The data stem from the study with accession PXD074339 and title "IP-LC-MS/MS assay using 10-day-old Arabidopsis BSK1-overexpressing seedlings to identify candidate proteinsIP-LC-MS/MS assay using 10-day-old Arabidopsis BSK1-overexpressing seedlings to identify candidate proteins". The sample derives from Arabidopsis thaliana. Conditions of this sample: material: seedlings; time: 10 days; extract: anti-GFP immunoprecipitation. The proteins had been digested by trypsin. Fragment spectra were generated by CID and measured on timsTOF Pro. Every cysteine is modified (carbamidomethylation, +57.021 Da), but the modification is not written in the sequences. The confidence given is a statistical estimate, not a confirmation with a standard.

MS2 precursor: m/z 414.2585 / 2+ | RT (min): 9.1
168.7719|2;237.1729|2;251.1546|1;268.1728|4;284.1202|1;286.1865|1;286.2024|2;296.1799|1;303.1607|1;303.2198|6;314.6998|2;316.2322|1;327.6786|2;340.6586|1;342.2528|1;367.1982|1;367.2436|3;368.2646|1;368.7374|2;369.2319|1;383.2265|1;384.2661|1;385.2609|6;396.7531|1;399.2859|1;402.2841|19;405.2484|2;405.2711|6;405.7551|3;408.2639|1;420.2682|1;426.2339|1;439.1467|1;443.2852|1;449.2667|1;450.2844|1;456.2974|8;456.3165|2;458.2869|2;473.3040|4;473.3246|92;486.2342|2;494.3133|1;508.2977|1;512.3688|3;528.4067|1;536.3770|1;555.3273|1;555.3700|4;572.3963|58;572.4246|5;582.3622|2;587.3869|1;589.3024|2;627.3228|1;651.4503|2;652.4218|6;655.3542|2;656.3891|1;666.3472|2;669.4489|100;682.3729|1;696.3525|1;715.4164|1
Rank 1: GTPVAVKR - 99%
Modifications: none | Elemental formula: C36H66N12O10 | Bond coverage: 5 of 7 | Protein: Serine/threonine-protein kinase VIK (VIK, Q9XI87) | Location: 183-190 | Order not fixed by the main ion series: G1-T2, K7-R8
Annotation:
286.19: y2-NH3
303.22: y2
385.26: y3-NH3
402.28: y3
405.25: precursor-H2O++
405.76: precursor-NH3++
426.23: b5
456.30: y4-NH3
473.32: y4
555.37: y5-NH3
572.40: y5
652.42: y6-NH3
669.45: y6